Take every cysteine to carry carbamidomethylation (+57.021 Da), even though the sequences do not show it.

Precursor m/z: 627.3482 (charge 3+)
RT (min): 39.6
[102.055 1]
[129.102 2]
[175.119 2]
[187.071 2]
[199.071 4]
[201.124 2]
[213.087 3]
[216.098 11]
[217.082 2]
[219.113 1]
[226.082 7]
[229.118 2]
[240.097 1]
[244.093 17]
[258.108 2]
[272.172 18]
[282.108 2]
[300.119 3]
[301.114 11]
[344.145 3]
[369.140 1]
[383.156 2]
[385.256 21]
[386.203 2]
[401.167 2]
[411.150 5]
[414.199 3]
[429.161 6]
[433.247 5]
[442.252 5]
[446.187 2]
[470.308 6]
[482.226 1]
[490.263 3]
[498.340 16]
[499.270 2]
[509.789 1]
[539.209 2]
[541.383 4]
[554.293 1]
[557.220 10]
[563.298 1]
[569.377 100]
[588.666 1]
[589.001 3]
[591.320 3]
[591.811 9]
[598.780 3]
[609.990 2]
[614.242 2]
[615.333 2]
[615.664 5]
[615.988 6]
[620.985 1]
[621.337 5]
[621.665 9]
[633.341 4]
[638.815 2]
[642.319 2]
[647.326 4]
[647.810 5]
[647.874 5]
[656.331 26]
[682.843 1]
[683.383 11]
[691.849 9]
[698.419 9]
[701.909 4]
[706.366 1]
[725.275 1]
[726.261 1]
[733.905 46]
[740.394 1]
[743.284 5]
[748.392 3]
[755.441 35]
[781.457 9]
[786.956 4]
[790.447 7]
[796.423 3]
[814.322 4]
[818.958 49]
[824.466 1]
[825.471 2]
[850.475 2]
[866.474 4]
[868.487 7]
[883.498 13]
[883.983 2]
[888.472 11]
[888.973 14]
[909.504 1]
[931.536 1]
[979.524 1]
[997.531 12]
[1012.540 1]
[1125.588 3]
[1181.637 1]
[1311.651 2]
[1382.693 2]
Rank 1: RLSLVPDSEQGEAILPR 0.99
Chemical formula: C81H138N24O27
Precursor mass error: +3.4 ppm
Bond coverage: 12 of 16
Order taken from the database: R1-L4, P6-D7
Marked peaks:
- 102.055: E immonium
- 175.119: y1
- 187.071: internal GE
- 199.071: internal SE-H2O
- 201.124: internal LS
- 213.087: internal PD
- 217.082: internal SE
- 240.097: internal EQ-H2O
- 258.108: internal EQ
- 272.172: y2
- 282.108: internal PDS-H2O
- 300.119: internal PDS
- 385.256: y3
- 429.161: internal PDSE
- 433.247: y8-H2O²⁺
- 442.252: y8²⁺
- 470.308: b4
- 490.263: b9-H2O²⁺
- 498.340: y4
- 499.270: b9²⁺
- 541.383: a5
- 554.293: b10-H2O²⁺
- 557.220: internal PDSEQ
- 563.298: b10²⁺
- 569.377: b5
- 591.811: b11²⁺
- 614.242: internal PDSEQG
- 621.337: precursor-H2O³⁺
- 621.665: precursor-NH3³⁺
- 647.326: b12-H2O²⁺
- 656.331: b12²⁺
- 682.843: b13-H2O²⁺
- 691.849: b13²⁺
- 698.419: y6
- 748.392: b14²⁺
- 755.441: y7
- 781.457: b7
- 796.423: b15-NH3²⁺
- 850.475: b8-H2O
- 866.474: y8-NH3
- 868.487: b8
- 883.498: y8
- 979.524: b9-H2O
- 997.531: b9
- 1012.540: y9
- 1125.588: b10
- 1311.651: b12
- 1382.693: b13

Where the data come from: Experimental condition: run type: standard. Peptide fragmentation: HCD. The peptides are synthetic standards.